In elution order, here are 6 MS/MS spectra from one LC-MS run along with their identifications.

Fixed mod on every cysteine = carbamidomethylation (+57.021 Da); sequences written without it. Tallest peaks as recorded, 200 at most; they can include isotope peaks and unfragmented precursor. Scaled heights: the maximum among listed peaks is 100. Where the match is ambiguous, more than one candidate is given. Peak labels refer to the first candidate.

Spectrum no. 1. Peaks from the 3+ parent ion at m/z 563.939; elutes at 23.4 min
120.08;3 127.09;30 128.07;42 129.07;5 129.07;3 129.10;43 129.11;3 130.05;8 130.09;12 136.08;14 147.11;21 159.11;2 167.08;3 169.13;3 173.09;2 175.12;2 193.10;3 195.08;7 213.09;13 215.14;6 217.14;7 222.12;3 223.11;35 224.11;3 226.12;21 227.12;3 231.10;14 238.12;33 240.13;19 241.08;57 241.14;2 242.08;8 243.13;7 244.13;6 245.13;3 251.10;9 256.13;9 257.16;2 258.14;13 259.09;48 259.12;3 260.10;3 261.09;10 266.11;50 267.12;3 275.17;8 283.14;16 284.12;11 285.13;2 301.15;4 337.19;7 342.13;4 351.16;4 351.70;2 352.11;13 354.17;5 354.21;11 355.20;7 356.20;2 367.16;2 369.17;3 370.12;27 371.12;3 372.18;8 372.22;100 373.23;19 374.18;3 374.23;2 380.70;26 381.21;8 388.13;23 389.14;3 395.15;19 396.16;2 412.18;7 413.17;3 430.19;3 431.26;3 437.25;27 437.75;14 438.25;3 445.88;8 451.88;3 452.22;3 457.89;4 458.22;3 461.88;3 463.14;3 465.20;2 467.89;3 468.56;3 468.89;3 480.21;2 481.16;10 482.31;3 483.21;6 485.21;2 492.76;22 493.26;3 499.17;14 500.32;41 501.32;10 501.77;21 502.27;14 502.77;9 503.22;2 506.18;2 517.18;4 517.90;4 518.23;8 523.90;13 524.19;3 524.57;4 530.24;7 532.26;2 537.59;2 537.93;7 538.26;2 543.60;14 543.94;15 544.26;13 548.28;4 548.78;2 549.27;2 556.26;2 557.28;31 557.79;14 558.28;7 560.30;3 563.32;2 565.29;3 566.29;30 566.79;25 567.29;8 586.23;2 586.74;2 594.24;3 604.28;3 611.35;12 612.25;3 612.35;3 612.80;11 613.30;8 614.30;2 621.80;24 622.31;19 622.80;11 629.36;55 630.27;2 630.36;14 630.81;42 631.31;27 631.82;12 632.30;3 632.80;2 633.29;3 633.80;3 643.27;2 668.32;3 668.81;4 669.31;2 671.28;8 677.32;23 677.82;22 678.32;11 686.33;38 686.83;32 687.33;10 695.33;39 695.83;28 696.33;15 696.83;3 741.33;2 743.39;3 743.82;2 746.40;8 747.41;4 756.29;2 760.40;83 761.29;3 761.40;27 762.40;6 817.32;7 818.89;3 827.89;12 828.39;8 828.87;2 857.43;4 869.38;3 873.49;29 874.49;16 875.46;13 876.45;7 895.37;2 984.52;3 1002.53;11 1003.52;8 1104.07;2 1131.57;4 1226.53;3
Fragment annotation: 129.10: y1-H2O, 130.09: y1-NH3, 147.11: y1, 215.14: int(EL-CO), 217.14: int(LM-CO), 226.12: int(PQ), 227.12: int(PQ) M+1, 231.10: int(EE-CO), 241.08: int(EE-H2O), 242.08: int(EE-H2O) M+1, 243.13: int(EL), 245.13: int(LM), 257.16: y2-H2O, 258.14: y2-NH3, 259.09: int(EE), 260.10: int(EE) M+1, 261.09: int(ME), 275.17: y2, 283.14: b2-H2O, 284.12: b2-NH3, 285.13: b2-NH3 M+1, 301.15: b2, 354.17: int(EEL-H2O), 354.21: y3-H2O, 355.20: y3-NH3, 356.20: y3-NH3 M+1, 370.12: int(EEE-H2O), 371.12: int(EEE-H2O) M+1, 372.18: int(EEL), 372.22: y3, 373.23: y3 M+1, 374.18: int(ELM), 374.23: y3 M+2, 380.70: y6 2+, 381.21: y6 2+ M+1, 388.13: int(EEE), 389.14: int(EEE) M+1, 412.18: b3-H2O, 430.19: b3, 437.25: y7 2+, 437.75: y7 2+ M+1, 438.25: y7 2+ M+2, 482.31: y4-H2O, 492.76: y8-H2O 2+, 493.26: y8-H2O 2+ M+1, 500.32: y4, 501.32: y4 M+1, 501.77: y8 2+, 502.27: int(LMEK), 503.22: int(EELM), 517.18: int(EEEE), 557.28: y9-H2O 2+, 557.79: y9-H2O 2+ M+1, 566.29: y9 2+, 566.79: y9 2+ M+1, 567.29: y9 2+ M+2, 586.74: b9-H2O 2+, 611.35: y5-H2O, 621.80: y10-H2O 2+, 622.31: y10-H2O 2+ M+1, 622.80: y10-H2O 2+ M+2, 629.36: y5, 630.36: y5 M+1, 630.81: y10 2+, 631.31: y10 2+ M+1, 631.82: y10 2+ M+2, 686.33: y11-H2O 2+, 686.83: y11-H2O 2+ M+1, 687.33: y11-H2O 2+ M+2, 695.33: y11 2+, 695.83: y11 2+ M+1, 696.33: y11 2+ M+2, 696.83: y11 2+ M+3, 760.40: y6, 761.40: y6 M+1, 762.40: y6 M+2, 817.32: b6, 873.49: y7, 874.49: y7 M+1, 984.52: y8-H2O, 1002.53: y8, 1131.57: y9
Peptide: [Carbamyl]-EKEEEELMEKPQK (confident, 98%)
Molecular formula: C70H116N18O28S
Theoretical neutral mass: 1688.7927 Da
Taxon: Homo sapiens
Measured neutral mass: 1688.795 Da

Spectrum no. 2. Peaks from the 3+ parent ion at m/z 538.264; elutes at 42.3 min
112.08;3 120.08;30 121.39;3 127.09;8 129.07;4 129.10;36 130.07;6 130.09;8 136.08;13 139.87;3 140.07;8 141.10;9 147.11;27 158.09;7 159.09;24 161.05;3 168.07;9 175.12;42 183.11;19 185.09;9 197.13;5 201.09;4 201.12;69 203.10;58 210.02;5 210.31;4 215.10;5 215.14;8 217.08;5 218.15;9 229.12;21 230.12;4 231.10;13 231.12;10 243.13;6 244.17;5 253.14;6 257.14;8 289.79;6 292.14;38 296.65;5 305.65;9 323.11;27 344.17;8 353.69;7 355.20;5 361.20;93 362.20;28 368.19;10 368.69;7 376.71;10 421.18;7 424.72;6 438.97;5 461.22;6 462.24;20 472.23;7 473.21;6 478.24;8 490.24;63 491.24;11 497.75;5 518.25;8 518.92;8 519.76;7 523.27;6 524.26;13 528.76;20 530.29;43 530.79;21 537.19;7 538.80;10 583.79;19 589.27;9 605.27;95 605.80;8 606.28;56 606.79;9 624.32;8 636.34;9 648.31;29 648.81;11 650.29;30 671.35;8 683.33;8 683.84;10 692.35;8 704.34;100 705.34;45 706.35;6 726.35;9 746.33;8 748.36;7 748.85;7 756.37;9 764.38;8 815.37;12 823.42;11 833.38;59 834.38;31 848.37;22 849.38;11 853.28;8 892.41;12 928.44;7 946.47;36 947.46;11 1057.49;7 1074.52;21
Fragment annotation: 158.09: y1-NH3, 159.09: W immonium, 175.12: y1, 201.12: int(EV-CO), 215.10: int(VD), 215.14: int(LE-CO), 229.12: int(EV), 230.12: int(EV) M+1, 243.13: int(LE), 344.17: y2-NH3, 361.20: y2, 362.20: y2 M+1, 472.23: y3-H2O, 473.21: y3-NH3, 490.24: y3, 491.24: y3 M+1, 528.76: y8-H2O 2+, 605.27: y4, 606.28: y4 M+1, 650.29: b5-NH3, 704.34: y5, 705.34: y5 M+1, 706.35: y5 M+2, 726.35: y11-NH3 2+, 815.37: y6-H2O, 833.38: y6, 834.38: y6 M+1, 892.41: b7-NH3, 946.47: y7, 1057.49: y8-NH3, 1074.52: y8
Peptide: [Carbamyl]-TEKHQLEVDEWR (fairly confident, 90%) or TEK[Carbamyl]HQLEVDEWR (doubtful, 5%)
The fragments leave the site open.
Molecular formula: C69H105N21O24
Theoretical neutral mass: 1611.7641 Da
Taxon: Homo sapiens
Measured neutral mass: 1611.770 Da

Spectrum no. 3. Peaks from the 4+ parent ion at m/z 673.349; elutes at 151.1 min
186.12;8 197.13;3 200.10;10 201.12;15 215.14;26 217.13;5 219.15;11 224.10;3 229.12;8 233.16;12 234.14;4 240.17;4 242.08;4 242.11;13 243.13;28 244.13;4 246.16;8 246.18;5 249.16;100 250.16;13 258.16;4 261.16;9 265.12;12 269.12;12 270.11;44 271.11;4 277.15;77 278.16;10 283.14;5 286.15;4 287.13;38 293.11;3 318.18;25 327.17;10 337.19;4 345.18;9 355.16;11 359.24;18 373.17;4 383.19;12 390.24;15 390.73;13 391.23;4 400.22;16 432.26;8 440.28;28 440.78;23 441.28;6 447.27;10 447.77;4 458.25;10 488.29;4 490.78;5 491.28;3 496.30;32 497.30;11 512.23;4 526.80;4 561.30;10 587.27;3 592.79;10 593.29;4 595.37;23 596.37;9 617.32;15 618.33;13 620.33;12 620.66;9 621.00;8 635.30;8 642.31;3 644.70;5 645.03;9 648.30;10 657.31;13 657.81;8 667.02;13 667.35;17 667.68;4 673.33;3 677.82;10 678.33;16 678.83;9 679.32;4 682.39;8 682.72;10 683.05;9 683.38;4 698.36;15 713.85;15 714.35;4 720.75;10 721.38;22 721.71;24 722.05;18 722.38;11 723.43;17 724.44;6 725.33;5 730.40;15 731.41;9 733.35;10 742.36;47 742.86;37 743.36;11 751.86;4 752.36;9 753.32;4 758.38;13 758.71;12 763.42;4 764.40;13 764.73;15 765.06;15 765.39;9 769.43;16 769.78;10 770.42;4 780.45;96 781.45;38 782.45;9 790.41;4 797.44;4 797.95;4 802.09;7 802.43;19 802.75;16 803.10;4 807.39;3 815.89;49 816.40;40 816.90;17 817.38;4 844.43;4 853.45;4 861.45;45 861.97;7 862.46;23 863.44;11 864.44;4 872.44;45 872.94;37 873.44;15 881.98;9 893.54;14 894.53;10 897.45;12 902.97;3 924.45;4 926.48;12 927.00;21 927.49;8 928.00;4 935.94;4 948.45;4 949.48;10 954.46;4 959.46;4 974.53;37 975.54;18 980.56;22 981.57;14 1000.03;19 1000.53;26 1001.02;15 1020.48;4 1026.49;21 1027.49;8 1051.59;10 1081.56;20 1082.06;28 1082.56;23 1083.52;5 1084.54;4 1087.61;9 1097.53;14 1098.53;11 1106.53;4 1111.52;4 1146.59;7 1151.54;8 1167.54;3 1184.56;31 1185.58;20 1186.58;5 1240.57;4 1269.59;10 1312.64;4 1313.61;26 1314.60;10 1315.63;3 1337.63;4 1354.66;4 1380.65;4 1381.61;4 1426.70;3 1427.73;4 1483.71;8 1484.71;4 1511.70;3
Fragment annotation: 246.16: y2, 269.12: b2-H2O, 270.11: b2-NH3, 271.11: b2-NH3 M+1, 287.13: b2, 359.24: y3, 383.19: b3-NH3, 390.73: y7 2+, 400.22: b3, 447.27: y8 2+, 447.77: y8 2+ M+1, 490.78: y9 2+, 491.28: y9 2+ M+1, 496.30: y4, 497.30: y4 M+1, 512.23: b4-NH3, 595.37: y5, 596.37: y5 M+1, 667.02: y18 3+, 667.35: y18 3+ M+1, 667.68: y18 3+ M+2, 721.38: y19 3+, 721.71: y19 3+ M+1, 722.05: y19 3+ M+2, 722.38: y19 3+ M+3, 723.43: y6, 724.44: y6 M+1, 763.42: y7-NH3, 764.40: y20 3+, 764.73: y20 3+ M+1, 765.06: y20 3+ M+2, 765.39: y20 3+ M+3, 780.45: y7, 781.45: y7 M+1, 782.45: y7 M+2, 797.44: y15 2+, 797.95: y15 2+ M+1, 802.09: y21 3+, 802.43: y21 3+ M+1, 853.45: y16-NH3 2+, 861.97: y16 2+, 893.54: y8, 926.48: y17 2+, 980.56: y9, 1000.03: y18 2+, 1000.53: y18 2+ M+1, 1051.59: y10, 1081.56: y19 2+, 1082.06: y19 2+ M+1, 1082.56: y19 2+ M+2
Peptide: [Carbamyl]-DKLEYFEERPFAAASIGQVHLAR (confident, 98%)
Molecular formula: C121H184N34O36
Theoretical neutral mass: 2689.3612 Da
Taxon: Homo sapiens
Measured neutral mass: 2689.367 Da
Likely co-fragmented peptide: LYLFGLESAEQAHEWVK, charge 3, m/z 674.01; its peaks: 246.18: y2, 277.15: b2, 390.24: b3, 432.26: y3, 561.30: y4, 698.36: y5, 897.45: y7, 1026.49: y8, 1097.53: y9, 1313.61: y11, 1426.70: y12, 1483.71: y13

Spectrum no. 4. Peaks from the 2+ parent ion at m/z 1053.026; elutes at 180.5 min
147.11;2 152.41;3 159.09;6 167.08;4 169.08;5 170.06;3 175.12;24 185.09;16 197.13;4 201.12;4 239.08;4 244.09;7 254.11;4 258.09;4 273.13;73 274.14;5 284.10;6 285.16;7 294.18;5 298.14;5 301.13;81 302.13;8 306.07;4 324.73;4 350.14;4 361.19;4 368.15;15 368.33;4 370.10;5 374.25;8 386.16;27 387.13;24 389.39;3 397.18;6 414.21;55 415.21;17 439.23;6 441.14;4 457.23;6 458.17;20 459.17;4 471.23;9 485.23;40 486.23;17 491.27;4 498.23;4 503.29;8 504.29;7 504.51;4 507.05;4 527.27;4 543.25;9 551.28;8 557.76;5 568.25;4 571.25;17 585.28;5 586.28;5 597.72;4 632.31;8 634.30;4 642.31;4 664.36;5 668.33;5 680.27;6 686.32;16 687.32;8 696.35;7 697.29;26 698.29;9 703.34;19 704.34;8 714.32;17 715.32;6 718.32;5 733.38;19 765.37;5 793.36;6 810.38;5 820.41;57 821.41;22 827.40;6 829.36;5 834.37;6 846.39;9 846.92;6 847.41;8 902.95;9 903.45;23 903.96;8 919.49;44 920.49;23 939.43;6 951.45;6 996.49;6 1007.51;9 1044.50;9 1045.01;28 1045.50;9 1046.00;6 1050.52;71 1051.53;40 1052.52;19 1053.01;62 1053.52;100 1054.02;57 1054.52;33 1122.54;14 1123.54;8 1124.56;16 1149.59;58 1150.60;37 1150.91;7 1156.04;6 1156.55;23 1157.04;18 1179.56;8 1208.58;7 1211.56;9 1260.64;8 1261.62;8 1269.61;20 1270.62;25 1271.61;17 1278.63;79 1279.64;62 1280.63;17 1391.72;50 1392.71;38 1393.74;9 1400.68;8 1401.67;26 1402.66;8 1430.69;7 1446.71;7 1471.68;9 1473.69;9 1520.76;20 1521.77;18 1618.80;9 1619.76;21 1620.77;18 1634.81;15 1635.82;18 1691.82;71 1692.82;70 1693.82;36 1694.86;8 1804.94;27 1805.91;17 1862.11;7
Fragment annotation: 159.09: W immonium, 175.12: y1, 244.09: int(NE), 273.13: a2, 274.14: a2 M+1, 284.10: b2-NH3, 285.16: int(LGN), 301.13: b2, 302.13: b2 M+1, 374.25: y3, 397.18: b3-NH3, 414.21: b3, 415.21: b3 M+1, 471.23: b4, 503.29: y4, 568.25: b5-NH3, 585.28: b5, 686.32: a6, 687.32: a6 M+1, 696.35: y12 2+, 697.29: b6-NH3, 714.32: b6, 715.32: b6 M+1, 733.38: y6, 810.38: b7-NH3, 820.41: y7, 821.41: y7 M+1, 827.40: b7, 902.95: y16 2+, 919.49: y8, 920.49: y8 M+1, 939.43: b8-NH3, 1044.50: precursor-NH3 2+, 1050.52: y9, 1051.53: y9 M+1, 1053.01: precursor 2+, 1053.52: precursor 2+ M+1, 1054.02: precursor 2+ M+2, 1054.52: precursor 2+ M+3, 1149.59: y10, 1150.60: y10 M+1, 1260.64: y11-H2O, 1261.62: y11-NH3, 1278.63: y11, 1279.64: y11 M+1, 1280.63: y11 M+2, 1391.72: y12, 1392.71: y12 M+1, 1473.69: b13, 1520.76: y13, 1521.77: y13 M+1, 1634.81: y14, 1635.82: y14 M+1, 1691.82: y15, 1692.82: y15 M+1, 1693.82: y15 M+2
Peptide: NWLGNEIEVMVSTEEAKR (confident, 99%)
Molecular formula: C90H145N25O31S
Theoretical neutral mass: 2104.0259 Da
Measured neutral mass: 2104.037 Da

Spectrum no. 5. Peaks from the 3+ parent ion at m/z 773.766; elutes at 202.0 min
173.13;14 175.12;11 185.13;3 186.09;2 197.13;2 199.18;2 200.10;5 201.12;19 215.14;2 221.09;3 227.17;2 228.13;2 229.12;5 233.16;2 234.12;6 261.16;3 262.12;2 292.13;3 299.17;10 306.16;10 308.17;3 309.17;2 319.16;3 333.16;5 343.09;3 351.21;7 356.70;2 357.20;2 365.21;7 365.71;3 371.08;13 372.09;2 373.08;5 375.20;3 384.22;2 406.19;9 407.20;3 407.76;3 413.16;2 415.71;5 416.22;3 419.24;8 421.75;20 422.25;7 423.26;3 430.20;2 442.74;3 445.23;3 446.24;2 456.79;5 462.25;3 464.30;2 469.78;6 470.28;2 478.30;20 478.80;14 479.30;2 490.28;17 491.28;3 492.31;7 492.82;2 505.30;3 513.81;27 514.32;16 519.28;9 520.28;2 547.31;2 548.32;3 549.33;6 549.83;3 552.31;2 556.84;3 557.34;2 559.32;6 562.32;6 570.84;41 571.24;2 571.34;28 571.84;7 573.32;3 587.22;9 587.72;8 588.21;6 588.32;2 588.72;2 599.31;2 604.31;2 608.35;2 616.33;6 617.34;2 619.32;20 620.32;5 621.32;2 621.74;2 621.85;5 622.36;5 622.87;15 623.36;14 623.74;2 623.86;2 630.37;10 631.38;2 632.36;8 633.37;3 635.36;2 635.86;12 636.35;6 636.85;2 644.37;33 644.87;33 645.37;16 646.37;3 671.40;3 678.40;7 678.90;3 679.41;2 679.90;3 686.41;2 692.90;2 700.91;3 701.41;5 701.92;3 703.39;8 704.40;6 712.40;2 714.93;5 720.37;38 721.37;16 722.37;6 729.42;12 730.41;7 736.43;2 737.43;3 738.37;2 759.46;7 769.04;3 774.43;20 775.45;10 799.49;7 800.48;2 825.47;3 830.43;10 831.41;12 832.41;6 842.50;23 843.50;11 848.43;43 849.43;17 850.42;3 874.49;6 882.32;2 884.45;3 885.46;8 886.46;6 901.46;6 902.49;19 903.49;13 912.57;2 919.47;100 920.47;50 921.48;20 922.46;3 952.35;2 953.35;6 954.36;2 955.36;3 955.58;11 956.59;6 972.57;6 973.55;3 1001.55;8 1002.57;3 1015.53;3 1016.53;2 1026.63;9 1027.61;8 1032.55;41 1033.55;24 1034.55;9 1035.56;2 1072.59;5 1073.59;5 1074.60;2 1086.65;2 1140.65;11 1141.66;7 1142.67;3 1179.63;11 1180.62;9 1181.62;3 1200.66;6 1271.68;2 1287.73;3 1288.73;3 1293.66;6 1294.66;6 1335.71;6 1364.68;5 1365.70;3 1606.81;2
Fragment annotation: 175.12: y1, 185.13: int(LA), 186.09: int(AN), 199.18: int(IL-CO), 200.10: int(AQ), 227.17: int(IL), 233.16: int(FL-CO), 234.12: int(NF-CO), 261.16: int(FL), 262.12: int(NF), 299.17: int(LAN), 306.16: y2, 333.16: int(ANF), 356.70: b6-NH3 2+, 365.21: b6 2+, 365.71: b6 2+ M+1, 375.20: int(NFL), 415.71: y7-H2O 2+, 419.24: y3, 421.75: b7 2+, 422.25: b7 2+ M+1, 469.78: b8-NH3 2+, 470.28: b8-NH3 2+ M+1, 478.30: b8 2+, 478.80: b8 2+ M+1, 479.30: b8 2+ M+2, 490.28: y4, 491.28: y4 M+1, 505.30: b9-NH3 2+, 513.81: b9 2+, 514.32: b9 2+ M+1, 562.32: b10-NH3 2+, 570.84: b10 2+, 571.34: b10 2+ M+1, 571.84: b10 2+ M+2, 599.31: b5-NH3, 616.33: b5, 619.32: y5, 620.32: y5 M+1, 621.32: y5 M+2, 635.36: b11-H2O 2+, 635.86: b11-NH3 2+, 636.35: b11-NH3 2+ M+1, 636.85: b11-NH3 2+ M+2, 644.37: b11 2+, 644.87: b11 2+ M+1, 645.37: b11 2+ M+2, 700.91: b12 2+, 701.41: b12 2+ M+1, 701.92: b12 2+ M+2, 720.37: y6, 721.37: y6 M+1, 722.37: y6 M+2, 729.42: b6, 736.43: b13 2+, 825.47: b7-NH3, 830.43: y7-H2O, 831.41: y7-NH3, 832.41: y7-NH3 M+1, 842.50: b7, 843.50: b7 M+1, 848.43: y7, 849.43: y7 M+1, 901.46: y8-H2O, 919.47: y8, 920.47: y8 M+1, 921.48: y8 M+2, 955.58: b8, 956.59: b8 M+1, 1015.53: y9-NH3, 1016.53: y9-NH3 M+1, 1026.63: b9, 1032.55: y9, 1033.55: y9 M+1, 1034.55: y9 M+2, 1035.56: y9 M+3, 1179.63: y10, 1180.62: y10 M+1, 1181.62: y10 M+2, 1287.73: b11, 1288.73: b11 M+1, 1293.66: y11, 1294.66: y11 M+1
Peptide: [Carbamyl]-GLHHKILLANFLAQTEALMR (fairly confident, 95%)
Molecular formula: C104H171N31O27S
Theoretical neutral mass: 2318.2681 Da
Taxon: Homo sapiens
Measured neutral mass: 2318.276 Da

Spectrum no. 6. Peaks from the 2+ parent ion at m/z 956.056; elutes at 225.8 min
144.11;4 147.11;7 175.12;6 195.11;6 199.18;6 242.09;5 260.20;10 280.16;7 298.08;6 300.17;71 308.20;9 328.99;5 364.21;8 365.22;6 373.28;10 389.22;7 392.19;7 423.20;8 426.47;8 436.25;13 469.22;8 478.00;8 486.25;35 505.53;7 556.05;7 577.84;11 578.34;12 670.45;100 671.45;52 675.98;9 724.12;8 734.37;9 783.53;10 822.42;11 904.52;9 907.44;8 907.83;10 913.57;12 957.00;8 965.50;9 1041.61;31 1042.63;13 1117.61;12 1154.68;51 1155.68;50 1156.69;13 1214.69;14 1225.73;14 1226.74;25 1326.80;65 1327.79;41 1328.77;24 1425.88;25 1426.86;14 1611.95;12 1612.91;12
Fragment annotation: 147.11: y1, 260.20: y2, 300.17: b3, 373.28: y3, 469.22: b4-NH3, 486.25: b4, 670.45: y6, 671.45: y6 M+1, 783.53: y7, 1041.61: y9, 1154.68: y10, 1155.68: y10 M+1, 1156.69: y10 M+2, 1225.73: y11, 1326.80: y12, 1425.88: y13, 1611.95: y14
Peptide: [Carbamyl]-GAKWVTALEEIPSLIIK (confident, 98%)
Molecular formula: C89H147N21O25
Theoretical neutral mass: 1910.0877 Da
Taxon: Homo sapiens
Measured neutral mass: 1910.097 Da

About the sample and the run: The analysed material came from Homo sapiens. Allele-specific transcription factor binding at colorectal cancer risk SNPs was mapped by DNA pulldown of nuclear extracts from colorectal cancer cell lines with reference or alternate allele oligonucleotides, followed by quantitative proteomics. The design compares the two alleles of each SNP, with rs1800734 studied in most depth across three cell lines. The sample: strain: LoVo. Cleaved with trypsin. The peptide ions were fragmented by HCD.